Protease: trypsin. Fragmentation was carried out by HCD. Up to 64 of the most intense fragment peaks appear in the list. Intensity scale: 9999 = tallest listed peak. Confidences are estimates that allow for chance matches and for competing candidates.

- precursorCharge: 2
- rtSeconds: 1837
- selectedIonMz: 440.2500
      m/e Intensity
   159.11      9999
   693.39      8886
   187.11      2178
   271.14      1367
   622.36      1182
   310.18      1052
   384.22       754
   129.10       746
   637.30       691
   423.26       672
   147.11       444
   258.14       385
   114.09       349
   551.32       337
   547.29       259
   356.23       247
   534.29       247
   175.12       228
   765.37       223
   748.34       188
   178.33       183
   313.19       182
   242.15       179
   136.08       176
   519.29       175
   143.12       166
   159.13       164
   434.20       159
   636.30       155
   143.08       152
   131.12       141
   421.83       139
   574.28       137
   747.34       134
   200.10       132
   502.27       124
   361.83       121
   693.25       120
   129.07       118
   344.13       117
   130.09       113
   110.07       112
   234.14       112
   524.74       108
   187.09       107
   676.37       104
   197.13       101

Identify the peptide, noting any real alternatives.
1. SVAAQIYK 99%

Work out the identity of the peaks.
{"y1-18": 129.10, "y1-17": 130.09, "imm Y": 136.08, "AA internal": 143.08, "y1": 147.11, "a2": 159.11, "b2": 187.11, "AQ internal": 200.10, "QI internal": 242.15, "b3": 258.14, "AAQ internal": 271.14, "y2": 310.18, "AQI internal": 313.19, "AAQI internal": 384.22, "y3": 423.26, "y4-17": 534.29, "y4": 551.32, "y5": 622.36, "y6-17": 676.37, "y6": 693.39}